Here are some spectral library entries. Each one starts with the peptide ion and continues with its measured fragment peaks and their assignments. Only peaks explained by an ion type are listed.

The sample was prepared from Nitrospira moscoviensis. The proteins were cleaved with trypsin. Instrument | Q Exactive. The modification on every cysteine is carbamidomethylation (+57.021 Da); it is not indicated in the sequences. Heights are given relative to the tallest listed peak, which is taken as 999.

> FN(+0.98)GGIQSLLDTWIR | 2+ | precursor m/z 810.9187
120.080	999	immonium F
143.117	130	internal-GI-28
145.060	51	internal-N(+0.98)G-28
158.091	44	y1-17
159.090	135	immonium W
171.112	99	internal-GI
173.054	53	internal-N(+0.98)G
175.118	447	y1
198.086	95	internal-QS-18
216.097	64	internal-QS
228.133	78	internal-GGI
230.076	357	internal-N(+0.98)GG
242.148	48	internal-IQ
263.101	54	b2
271.175	97	y2-17
288.133	46	internal-TW
288.201	172	y2
299.171	105	internal-GIQ
320.123	46	b3
343.160	208	internal-N(+0.98)GGI
349.149	113	a4
359.136	79	b4-18
377.145	75	b4
457.253	45	y3-17
462.232	493	a5
474.279	117	y3
490.227	62	b5
558.295	44	y4-17
575.327	705	y4
690.355	293	y5
786.418	42	y6-17
803.436	308	y6
916.515	255	y7
1003.551	775	y8
1113.605	132	y9-18
1114.587	319	y9-17
1131.609	525	y9
1244.698	56	y10
1301.714	95	y11
1358.741	56	y12
1473.775	59	y13
Match confidence: 99%

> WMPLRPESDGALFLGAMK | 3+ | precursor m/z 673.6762
147.112	355	y1
159.091	694	immonium W
242.150	109	internal-GAL
260.142	61	y2-18
261.123	53	y2-17
278.152	446	y2
290.130	620	a2
318.125	111	b2
318.181	83	internal-FLG
349.190	116	y3
367.246	179	internal-PLR
389.219	79	internal-GALF
406.209	532	y4
519.289	356	y5
593.336	63	internal-PLRPE
666.358	231	y6
779.448	100	y7
802.922	65	y15^2+
851.449	999	y16^2+
907.499	77	y9
916.965	94	y17^2+
1335.660	76	y13
Match confidence: 99%